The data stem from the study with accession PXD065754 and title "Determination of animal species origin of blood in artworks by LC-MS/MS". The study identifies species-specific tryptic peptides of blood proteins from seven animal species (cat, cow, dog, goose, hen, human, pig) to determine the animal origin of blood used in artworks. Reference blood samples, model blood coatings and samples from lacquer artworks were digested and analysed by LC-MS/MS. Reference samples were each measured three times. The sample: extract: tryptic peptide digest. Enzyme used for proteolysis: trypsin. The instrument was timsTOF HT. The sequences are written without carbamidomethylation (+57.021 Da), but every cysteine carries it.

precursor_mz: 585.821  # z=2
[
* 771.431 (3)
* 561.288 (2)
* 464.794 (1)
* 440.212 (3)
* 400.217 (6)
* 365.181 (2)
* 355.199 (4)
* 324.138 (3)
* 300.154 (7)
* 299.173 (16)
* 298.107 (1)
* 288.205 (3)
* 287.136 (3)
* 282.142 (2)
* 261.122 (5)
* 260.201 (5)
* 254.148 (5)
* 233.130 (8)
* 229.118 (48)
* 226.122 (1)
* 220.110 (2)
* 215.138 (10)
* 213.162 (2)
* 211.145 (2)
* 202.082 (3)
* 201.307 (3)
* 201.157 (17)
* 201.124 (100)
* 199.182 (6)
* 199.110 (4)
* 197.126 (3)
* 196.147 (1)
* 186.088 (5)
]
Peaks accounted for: 260.20 (y2), 561.29 (y5), 771.43 (y7), 186.09 (b2), 299.17 (b3), 400.22 (b4), 282.14 (b3-NH3)
Call: GQLTPLADDLK 0.90
Modified residues: none; Elemental formula: C51H87N13O18; Calculated mass: 1169.6292 Da; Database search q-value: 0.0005; Source protein: Apolipoprotein A-IV (LOC125182720, A0A8B9EF10); Measured neutral mass: 1169.627 Da